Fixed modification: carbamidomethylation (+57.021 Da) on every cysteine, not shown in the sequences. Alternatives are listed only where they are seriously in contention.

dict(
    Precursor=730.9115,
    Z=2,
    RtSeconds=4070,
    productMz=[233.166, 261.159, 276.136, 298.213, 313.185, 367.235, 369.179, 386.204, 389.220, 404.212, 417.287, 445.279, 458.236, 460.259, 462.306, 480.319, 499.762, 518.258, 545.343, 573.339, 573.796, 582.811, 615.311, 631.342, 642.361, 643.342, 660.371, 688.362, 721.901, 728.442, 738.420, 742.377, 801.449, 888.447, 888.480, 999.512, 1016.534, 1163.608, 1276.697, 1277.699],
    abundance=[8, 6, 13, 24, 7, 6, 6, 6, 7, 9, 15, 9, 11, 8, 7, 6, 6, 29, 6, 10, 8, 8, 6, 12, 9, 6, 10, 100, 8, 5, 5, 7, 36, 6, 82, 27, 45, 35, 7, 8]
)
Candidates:
1. IALFQSIGLNEQK [99%]
PTMs: none
Mass error: +3.4 ppm
Bonds covered: 9 of 12
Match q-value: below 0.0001
Identified fragments: 233.166 internal-LF-CO; 261.159 internal-LF; 276.136 internal-FQ; 298.213 b3+; 386.204 y3-H2O+; 389.220 internal-LFQ; 404.212 y3+; 417.287 a4+; 445.279 b4+; 460.259 internal-ALFQ; 499.762 y9-H2O++; 518.258 y4+; 545.343 a5+; 573.339 b5+; 573.796 y10-NH3++; 631.342 y5+; 642.361 b6-H2O+; 643.342 b6-NH3+; 660.371 b6+; 688.362 y6+; 721.901 precursor-H2O++; 801.449 y7+; 888.480 y8+; 999.512 y9-NH3+; 1016.534 y9+; 1163.608 y10+; 1276.697 y11+; 1277.699 y11+ M+1

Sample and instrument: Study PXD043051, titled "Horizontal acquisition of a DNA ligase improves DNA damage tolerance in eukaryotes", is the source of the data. Biological source: Adineta vaga. Sample conditions: material: whole animal soluble protein extract. Digest: trypsin. Measurements were performed with timsTOF Pro as the instrument.